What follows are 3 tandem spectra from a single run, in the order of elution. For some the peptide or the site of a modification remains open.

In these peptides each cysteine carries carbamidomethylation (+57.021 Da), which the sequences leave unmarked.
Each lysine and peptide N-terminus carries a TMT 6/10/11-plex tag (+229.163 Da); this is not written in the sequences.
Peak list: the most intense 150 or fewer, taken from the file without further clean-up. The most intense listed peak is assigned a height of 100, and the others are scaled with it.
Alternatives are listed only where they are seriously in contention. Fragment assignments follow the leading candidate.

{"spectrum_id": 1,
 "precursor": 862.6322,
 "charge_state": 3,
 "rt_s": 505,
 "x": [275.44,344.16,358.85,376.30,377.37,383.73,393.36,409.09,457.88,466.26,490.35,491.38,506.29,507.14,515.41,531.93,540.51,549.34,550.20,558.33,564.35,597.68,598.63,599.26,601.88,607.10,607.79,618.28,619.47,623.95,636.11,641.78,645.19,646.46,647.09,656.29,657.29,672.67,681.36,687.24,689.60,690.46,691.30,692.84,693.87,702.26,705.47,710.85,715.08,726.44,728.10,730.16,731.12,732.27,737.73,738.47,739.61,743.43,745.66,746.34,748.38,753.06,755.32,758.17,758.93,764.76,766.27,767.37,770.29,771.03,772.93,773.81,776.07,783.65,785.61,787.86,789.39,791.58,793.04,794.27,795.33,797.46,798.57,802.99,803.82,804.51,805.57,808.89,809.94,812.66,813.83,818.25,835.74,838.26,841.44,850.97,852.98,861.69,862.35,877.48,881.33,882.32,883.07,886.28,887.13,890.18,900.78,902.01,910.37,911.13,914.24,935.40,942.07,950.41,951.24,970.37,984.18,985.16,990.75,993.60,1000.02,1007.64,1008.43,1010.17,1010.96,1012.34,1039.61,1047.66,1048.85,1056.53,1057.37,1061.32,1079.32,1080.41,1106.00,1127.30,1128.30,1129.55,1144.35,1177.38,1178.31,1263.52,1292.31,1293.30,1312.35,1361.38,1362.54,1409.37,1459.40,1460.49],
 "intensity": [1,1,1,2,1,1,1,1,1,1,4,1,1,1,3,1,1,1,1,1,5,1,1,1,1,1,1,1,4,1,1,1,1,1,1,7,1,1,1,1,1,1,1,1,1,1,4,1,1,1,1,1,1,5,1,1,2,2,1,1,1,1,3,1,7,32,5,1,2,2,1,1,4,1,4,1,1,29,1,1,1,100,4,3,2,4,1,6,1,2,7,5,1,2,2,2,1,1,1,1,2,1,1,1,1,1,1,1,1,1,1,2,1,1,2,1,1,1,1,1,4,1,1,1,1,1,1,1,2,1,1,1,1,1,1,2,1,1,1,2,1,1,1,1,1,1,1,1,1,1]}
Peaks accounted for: y1 +K 376.30; y2 +N 490.35; y3 +E 619.47; y4 +M(ox) 766.27; y5 +D 881.33; b6^2 564.35; b8^2 +S(ph)D 705.47; b6-H3PO4^2 515.41; b8-H3PO4^2 656.29; b10-H3PO4^2 804.51; b12-H3PO4^2 935.40; b13-H3PO4^2 1000.02; y1 13C 377.37; y2 13C 491.38; y4 13C 767.37; y5 13C 882.32
Ranking: {"YRS(ph)S(ph)EDS(ph)DS(ph)EDM(ox)ENK": 0.85, "Y(ph)RS(ph)SEDS(ph)DS(ph)EDM(ox)ENK": 0.05}
Formula: C85[13C]8H150N22[15N]2O51P4S
Share of listed intensity explained: 14%
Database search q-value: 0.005
Protein: Probable ATP-dependent RNA helicase DDX10 (DDX10, Q13206)

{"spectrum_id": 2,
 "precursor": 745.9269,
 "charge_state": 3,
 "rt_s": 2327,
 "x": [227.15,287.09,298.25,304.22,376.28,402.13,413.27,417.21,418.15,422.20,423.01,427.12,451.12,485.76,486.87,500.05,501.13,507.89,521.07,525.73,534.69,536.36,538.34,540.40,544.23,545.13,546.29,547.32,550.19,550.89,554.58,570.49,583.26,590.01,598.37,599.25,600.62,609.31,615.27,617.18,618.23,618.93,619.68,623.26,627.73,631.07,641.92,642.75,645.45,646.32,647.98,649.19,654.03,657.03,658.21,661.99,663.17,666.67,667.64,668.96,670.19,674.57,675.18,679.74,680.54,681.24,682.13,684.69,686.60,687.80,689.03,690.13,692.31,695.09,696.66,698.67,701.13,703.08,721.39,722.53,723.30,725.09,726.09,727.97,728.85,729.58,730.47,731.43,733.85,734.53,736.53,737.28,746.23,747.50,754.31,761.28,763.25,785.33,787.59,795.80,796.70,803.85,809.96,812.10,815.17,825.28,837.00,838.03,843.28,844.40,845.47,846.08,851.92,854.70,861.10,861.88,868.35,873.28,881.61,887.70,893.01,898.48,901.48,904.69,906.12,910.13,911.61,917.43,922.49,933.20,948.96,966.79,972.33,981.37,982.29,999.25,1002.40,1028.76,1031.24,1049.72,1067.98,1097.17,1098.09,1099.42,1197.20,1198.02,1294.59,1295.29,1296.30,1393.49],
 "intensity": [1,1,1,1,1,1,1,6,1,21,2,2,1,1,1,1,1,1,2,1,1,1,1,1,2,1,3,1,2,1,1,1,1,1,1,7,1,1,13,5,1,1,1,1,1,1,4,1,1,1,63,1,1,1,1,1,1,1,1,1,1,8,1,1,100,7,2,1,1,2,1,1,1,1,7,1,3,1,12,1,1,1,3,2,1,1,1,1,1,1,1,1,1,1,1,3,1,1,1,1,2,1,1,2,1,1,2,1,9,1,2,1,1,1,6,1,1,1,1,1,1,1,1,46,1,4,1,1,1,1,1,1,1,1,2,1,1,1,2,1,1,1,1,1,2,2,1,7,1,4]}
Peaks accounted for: y3 +LER 417.21; y4 +E 546.29; y5 +A 617.18; y7 +PE 843.28; y7^2 422.20; b9 1393.49; b13^2 910.13; y5-H2O 599.25; b9-H3PO4 1295.29; b10-H3PO4^2 696.66; b11-H3PO4^2 761.28; b13-H3PO4^2 861.10; b4 or b9-H3PO4^2 647.98; y3 13C 418.15; y4 13C 547.32; y5 13C 618.23; y7 13C 844.40; b9-H3PO4 13C 1296.30
Ranking: {"GPPS(ph)S(ph)S(ph)DS(ph)EPEAELER": 0.85, "another sequence or form": 0.15}
Formula: C76[13C]4H131N20[15N]O45P4
Share of listed intensity explained: 34%
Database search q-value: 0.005
Protein: Hepatoma-derived growth factor-related protein 2 (HDGFL2, Q7Z4V5)

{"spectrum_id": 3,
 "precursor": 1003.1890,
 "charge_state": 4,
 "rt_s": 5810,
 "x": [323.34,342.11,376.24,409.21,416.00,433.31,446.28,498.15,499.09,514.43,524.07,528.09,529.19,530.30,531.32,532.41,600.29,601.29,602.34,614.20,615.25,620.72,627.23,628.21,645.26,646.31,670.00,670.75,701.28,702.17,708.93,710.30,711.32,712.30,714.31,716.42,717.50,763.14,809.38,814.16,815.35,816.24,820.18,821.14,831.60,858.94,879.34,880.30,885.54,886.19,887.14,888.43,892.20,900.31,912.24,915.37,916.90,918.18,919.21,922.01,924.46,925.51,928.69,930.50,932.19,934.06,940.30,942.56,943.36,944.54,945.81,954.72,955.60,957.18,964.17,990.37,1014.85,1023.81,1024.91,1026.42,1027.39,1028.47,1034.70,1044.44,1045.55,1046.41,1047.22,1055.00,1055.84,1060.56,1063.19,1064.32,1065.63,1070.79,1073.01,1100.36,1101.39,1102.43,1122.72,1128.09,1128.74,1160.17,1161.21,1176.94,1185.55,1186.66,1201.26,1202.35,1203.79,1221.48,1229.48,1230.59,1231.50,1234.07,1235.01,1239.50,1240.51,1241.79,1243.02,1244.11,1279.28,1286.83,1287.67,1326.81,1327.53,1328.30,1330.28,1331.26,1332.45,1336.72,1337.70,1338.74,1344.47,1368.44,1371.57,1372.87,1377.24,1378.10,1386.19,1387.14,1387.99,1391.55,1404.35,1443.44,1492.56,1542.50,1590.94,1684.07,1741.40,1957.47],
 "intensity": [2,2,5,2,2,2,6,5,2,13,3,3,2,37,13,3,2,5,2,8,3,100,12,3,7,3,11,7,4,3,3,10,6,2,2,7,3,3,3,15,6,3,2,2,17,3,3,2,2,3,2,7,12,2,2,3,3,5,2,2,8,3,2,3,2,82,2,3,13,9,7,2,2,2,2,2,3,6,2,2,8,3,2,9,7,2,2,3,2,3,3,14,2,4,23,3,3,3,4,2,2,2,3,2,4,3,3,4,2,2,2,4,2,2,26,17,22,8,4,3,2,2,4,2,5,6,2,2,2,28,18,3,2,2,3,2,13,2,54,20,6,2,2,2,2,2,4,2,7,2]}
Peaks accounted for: y1 +K 376.24; y3 +PG 530.30; y4 +D 645.26; y5 +A 716.42; y8^2 +PVD 514.43; y10 +PD 1239.50; y10^2 620.72; y11^2 +V 670.00; b2 +TD 446.28; b4 +PA 614.20; b5 +S 701.28; b7 +LE 943.36; b8 +T 1044.44; b9 +G 1101.39; y4-H2O 627.23; y21-H2O^2 1240.51; b23-H3PO4^2 1336.72; y3 13C 531.32; b4 13C 615.25; y4 13C 646.31; y5 13C 717.50; b7 13C 944.54; b8 13C 1045.55; b9 13C 1102.43
Ranking: {"TDPASLETGQDS(ph)EDDSGEPEDWVPDPVDADPGK via the M+1 peak": 0.50, "TDPASLETGQDSEDDS(ph)GEPEDWVPDPVDADPGK via the M+1 peak": 0.40, "TDPASLETGQ(deam)DSEDDS(ph)GEPEDWVPDPVDADPGK": 0.05}
Protein: Anaphase-promoting complex subunit 2 (ANAPC2, Q9UJX6)

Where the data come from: The material is from Homo sapiens. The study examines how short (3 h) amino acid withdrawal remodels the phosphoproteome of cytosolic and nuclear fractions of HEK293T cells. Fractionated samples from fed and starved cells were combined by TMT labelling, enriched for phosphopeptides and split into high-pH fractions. Sample conditions: strain: HEK293T; material: cells; extract: phosphopeptide enrichment (Fe-NTA); fraction: 2. Peptides were produced with trypsin as the protease. Precursors were fragmented using CID; instrument: Orbitrap Fusion Lumos. Low-resolution MS/MS; allow 0.5 m/z on fragment masses.